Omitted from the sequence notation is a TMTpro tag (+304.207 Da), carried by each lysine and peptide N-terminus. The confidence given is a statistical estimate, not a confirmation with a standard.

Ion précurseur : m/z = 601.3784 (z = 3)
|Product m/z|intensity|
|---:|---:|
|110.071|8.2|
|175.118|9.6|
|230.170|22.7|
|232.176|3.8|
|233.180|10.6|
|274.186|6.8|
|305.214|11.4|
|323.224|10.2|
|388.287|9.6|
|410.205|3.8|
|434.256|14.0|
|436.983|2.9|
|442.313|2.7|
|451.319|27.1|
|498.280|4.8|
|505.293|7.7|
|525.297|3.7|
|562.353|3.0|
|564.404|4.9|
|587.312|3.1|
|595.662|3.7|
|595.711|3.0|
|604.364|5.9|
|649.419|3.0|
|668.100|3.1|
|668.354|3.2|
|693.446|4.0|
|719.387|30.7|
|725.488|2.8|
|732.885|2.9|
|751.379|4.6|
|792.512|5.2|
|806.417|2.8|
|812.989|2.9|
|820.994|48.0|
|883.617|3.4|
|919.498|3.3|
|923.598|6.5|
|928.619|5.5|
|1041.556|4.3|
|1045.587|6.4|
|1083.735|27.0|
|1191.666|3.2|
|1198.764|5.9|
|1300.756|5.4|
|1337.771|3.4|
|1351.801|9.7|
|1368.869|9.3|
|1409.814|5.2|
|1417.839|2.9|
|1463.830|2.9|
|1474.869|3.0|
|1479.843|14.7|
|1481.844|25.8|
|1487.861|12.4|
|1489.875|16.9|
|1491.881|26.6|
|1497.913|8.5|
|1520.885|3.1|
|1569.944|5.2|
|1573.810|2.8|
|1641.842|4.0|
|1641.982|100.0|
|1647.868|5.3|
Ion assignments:
719.387,b_4
451.319,y_1
1083.735,y_4
434.256,b_1
305.214,cleaved tag
1351.801,b_7
1368.869,y_7
505.293,b_2
1198.764,y_5
604.364,b_3
883.617,y_2
919.498,b_6
649.419,y_6^2
806.417,b_5
442.313,y_2^2
Proposed sequence: EAVDSLKK [0.99]
Theoretical neutral mass: 1801.1131 Da; Precursor mass error: +0.2 ppm; Backbone bonds with an ion: 7 of 7; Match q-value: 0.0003; Source protein: Fibroleukin (Fgl2, P12804); Residues: 85-92

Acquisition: Species sampled: Mus musculus. Recorded for this sample: strain: C57BL/6J; genotype: wild type; mixed in run: ages 6, 15, 24 and 30 months. For digestion, trypsin was used. Note that the instrument was Orbitrap Fusion Lumos.